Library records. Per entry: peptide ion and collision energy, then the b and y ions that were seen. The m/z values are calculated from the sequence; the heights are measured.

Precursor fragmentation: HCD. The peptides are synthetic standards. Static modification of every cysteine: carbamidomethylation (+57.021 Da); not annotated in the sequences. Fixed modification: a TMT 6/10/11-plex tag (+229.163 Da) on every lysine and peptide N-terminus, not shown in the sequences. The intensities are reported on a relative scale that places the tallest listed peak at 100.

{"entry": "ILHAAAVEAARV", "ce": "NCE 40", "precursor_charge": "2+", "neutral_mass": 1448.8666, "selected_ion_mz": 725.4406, "data": [[343.254,100,"b1"],[403.758,58,"b6^2"],[416.262,28,"y4"],[453.292,12,"b7^2"],[456.338,63,"b2"],[517.813,16,"b8^2"],[545.304,9,"y5"],[593.397,31,"b3"],[664.434,18,"b4"],[715.410,12,"y7"],[735.471,14,"b5"],[786.447,21,"y8"],[806.509,12,"b6"],[857.484,40,"y9"],[905.577,8,"b7"],[994.543,38,"y10"],[1034.620,9,"b8"],[1107.627,37,"y11"]]}

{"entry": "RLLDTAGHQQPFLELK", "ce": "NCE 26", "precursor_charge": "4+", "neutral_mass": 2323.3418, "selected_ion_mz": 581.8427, "data": [[245.184,1,"y2^2"],[364.237,10,"b4^2"],[366.247,1,"y4^2"],[376.276,23,"y1"],[407.902,17,"b9^3"],[450.588,100,"b10^3"],[478.790,1,"b7^2"],[482.939,11,"b11^3"],[488.307,45,"y6^2"],[489.360,23,"y2"],[531.961,44,"b12^3"],[547.319,23,"b8^2"],[552.337,2,"y7^2"],[569.656,20,"b13^3"],[611.349,21,"b9^2"],[612.670,22,"b14^3"],[616.366,1,"y8^2"],[618.402,28,"y3"],[650.365,3,"b15^3"],[675.378,46,"b10^2"],[731.486,17,"y4"],[797.439,3,"b12^2"],[799.449,2,"y12^2"],[853.981,1,"b13^2"],[878.555,4,"y5"],[918.502,3,"b14^2"],[975.608,17,"y6"]]}

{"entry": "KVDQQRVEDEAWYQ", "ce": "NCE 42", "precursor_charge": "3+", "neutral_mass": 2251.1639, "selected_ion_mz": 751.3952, "data": [[147.076,100,"y1"],[294.218,5,"b1^2"],[310.140,33,"y2"],[343.752,3,"b2^2"],[401.265,35,"b3^2"],[465.295,4,"b4^2"],[529.324,6,"b5^2"],[587.428,14,"b1"],[607.375,9,"b6^2"],[656.909,2,"b7^2"],[686.497,3,"b2"],[721.430,9,"b8^2"],[778.943,80,"b9^2"],[801.523,31,"b3"],[843.465,37,"b10^2"],[878.983,13,"b11^2"],[929.582,2,"b4"],[972.023,2,"b12^2"],[1057.641,2,"b5"]]}

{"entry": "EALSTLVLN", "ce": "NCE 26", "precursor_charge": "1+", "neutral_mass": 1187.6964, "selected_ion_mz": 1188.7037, "data": [[359.213,3,"b1"],[430.250,4,"b2"],[543.334,14,"b3"],[630.366,11,"b4"],[731.414,20,"b5"],[844.498,52,"b6"],[943.566,100,"b7"],[1056.650,74,"b8"]]}

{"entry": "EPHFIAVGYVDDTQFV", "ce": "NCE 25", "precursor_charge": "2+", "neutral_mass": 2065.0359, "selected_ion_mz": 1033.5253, "data": [[359.213,15,"b1"],[393.213,8,"y3"],[540.806,13,"b8^2"],[593.324,12,"b3"],[622.337,14,"b9^2"],[671.871,18,"b10^2"],[729.385,11,"b11^2"],[740.393,11,"b4"],[786.898,33,"b12^2"],[837.422,42,"b13^2"],[853.477,23,"b5"],[901.452,100,"b14^2"],[924.514,19,"b6"],[974.986,42,"b15^2"],[1023.582,37,"b7"],[1243.667,10,"b9"]]}

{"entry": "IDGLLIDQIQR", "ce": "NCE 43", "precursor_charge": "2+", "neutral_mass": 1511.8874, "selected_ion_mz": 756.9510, "data": [[175.119,73,"y1"],[303.178,13,"y2"],[343.254,40,"b1"],[416.262,8,"y3"],[458.281,56,"b2"],[515.303,31,"b3"],[544.320,100,"y4"],[628.387,71,"b4"],[659.347,7,"y5"],[741.471,61,"b5"],[772.431,7,"y6"],[854.555,11,"b6"],[885.515,8,"y7"],[969.582,31,"b7"],[998.599,3,"y8"],[1055.621,34,"y9"],[1097.640,7,"b8"],[1170.648,10,"y10"]]}

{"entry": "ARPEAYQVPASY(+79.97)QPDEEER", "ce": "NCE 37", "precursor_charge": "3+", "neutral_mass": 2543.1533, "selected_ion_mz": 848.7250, "data": [[175.119,10,"y1"],[304.162,14,"y2"],[342.206,6,"b4^2"],[377.724,3,"b5^2"],[387.667,1,"y6^2"],[433.204,7,"y3"],[457.308,3,"b2"],[459.256,10,"b6^2"],[523.285,100,"b7^2"],[562.247,22,"y4"],[572.819,28,"b8^2"],[621.346,4,"b9^2"],[656.864,6,"b10^2"],[677.274,3,"y5"],[683.404,2,"b4"],[700.380,3,"b11^2"],[700.772,10,"y11^2"],[754.441,2,"b5"],[774.326,24,"y6"],[885.924,2,"b13^2"],[902.385,4,"y7"],[917.504,6,"b6"],[1045.563,17,"b7"],[1144.631,10,"b8"],[1145.415,2,"y8"],[1232.447,8,"y9"],[1303.484,6,"y10"],[1400.537,18,"y11"]]}

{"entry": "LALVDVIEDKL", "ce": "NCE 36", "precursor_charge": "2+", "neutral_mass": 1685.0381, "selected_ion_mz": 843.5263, "data": [[343.254,74,"b1"],[414.291,71,"b2"],[489.360,100,"y2"],[527.375,74,"b3"],[604.387,24,"y3"],[626.444,39,"b4"],[733.429,48,"y4"],[741.471,92,"b5"],[777.979,17,"b10^2"],[840.539,41,"b6"],[846.513,31,"y5"],[945.582,48,"y6"],[953.623,19,"b7"],[1060.609,21,"y7"],[1159.677,31,"y8"],[1197.693,35,"b9"],[1272.761,35,"y9"],[1343.798,38,"y10"]]}

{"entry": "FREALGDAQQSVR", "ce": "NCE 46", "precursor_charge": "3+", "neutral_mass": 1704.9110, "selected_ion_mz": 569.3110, "data": [[175.119,55,"y1"],[267.173,15,"b2^2"],[274.187,8,"y2"],[331.695,10,"b3^2"],[361.219,12,"y3"],[367.213,6,"b4^2"],[377.239,13,"b1"],[423.755,3,"b5^2"],[452.266,6,"b6^2"],[489.278,11,"y4"],[509.780,100,"b7^2"],[533.340,2,"b2"],[545.298,14,"b8^2"],[609.327,14,"b9^2"],[662.382,3,"b3"],[665.347,1,"y12^2"],[673.357,3,"b10^2"],[688.374,42,"y6"],[733.419,2,"b4"],[766.407,1,"b12^2"],[803.401,6,"y7"],[860.422,20,"y8"],[903.525,2,"b6"],[973.506,6,"y9"],[1018.552,17,"b7"],[1044.543,5,"y10"],[1089.589,4,"b8"],[1173.586,4,"y11"],[1217.648,2,"b9"]]}

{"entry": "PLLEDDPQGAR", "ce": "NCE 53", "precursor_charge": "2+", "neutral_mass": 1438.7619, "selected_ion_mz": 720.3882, "data": [[175.119,100,"y1"],[246.156,12,"y2"],[303.178,19,"y3"],[327.223,10,"b1"],[431.236,7,"y4"],[440.307,58,"b2"],[528.289,92,"y5"],[553.391,16,"b3"],[682.434,5,"b4"],[797.461,5,"b5"],[912.488,6,"b6"]]}

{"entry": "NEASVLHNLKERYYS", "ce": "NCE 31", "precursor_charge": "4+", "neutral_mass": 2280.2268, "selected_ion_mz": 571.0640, "data": [[106.050,5,"y1"],[344.213,6,"b1"],[473.256,18,"b2"],[480.260,52,"y9^3"],[490.772,15,"b7^2"],[517.954,16,"y10^3"],[537.793,11,"y6^2"],[544.293,11,"b3"],[547.793,13,"b8^2"],[550.977,7,"y11^3"],[565.326,6,"b11^3"],[579.988,5,"y12^3"],[588.278,4,"y4"],[594.335,17,"y7^2"],[603.667,9,"y13^3"],[604.335,6,"b9^2"],[631.325,41,"b4"],[651.356,73,"y8^2"],[671.714,6,"b13^3"],[719.886,100,"y9^2"],[730.393,51,"b5"],[776.428,44,"y10^2"],[825.962,8,"y11^2"],[843.477,24,"b6"],[869.478,7,"y12^2"]]}